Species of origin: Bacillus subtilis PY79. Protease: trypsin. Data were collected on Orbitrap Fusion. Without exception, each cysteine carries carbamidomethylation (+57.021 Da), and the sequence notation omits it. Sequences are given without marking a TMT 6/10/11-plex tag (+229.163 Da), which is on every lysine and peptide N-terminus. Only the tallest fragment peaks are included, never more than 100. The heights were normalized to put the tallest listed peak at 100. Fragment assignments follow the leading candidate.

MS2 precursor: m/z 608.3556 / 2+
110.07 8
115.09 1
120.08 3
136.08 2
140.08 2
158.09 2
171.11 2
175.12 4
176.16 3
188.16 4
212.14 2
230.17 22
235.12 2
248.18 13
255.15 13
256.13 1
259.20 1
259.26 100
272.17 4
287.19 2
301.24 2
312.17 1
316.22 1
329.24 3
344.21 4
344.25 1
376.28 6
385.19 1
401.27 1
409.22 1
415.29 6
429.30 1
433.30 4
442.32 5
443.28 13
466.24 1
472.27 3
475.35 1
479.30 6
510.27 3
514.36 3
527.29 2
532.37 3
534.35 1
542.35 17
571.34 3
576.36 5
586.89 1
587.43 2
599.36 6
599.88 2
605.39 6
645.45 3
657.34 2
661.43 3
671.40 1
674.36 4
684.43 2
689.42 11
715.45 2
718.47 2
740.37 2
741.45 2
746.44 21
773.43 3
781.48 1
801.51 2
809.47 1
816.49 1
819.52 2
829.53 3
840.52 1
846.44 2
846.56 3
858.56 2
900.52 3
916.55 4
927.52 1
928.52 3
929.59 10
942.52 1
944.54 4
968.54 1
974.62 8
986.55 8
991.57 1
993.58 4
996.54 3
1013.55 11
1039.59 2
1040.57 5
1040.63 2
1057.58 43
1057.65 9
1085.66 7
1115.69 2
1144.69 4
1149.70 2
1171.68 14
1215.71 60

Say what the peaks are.
y1 +R (175.12), y2 +P (272.17), y5 +GPT (527.29), y6 +F (674.36), y7 +V (773.43), b1 +G (287.19), b2 +G (344.21), b3 +V (443.28), b4 +V (542.35), b5 +F (689.42), b6 +G (746.44), b8 +PT (944.54), y1-17 (158.09), y2-17 (255.15), y5-17 (510.27), y6-17 (657.34), b5-18 (671.40), a1 (259.20), a2 (316.22), a3 (415.29), a4 (514.36), a5 (661.43), a8 (916.55), p (1215.71), int GPT (256.13), imm(F) (120.08), intact tag (230.17)

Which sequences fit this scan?
GGVVFGPTPR
Chance of being right: 99%

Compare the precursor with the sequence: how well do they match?
Theoretical m/z 608.3560; mass error -0.7 ppm.

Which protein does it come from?
Large ribosomal subunit protein uL4 (rplD, P42921), residues 86 to 95.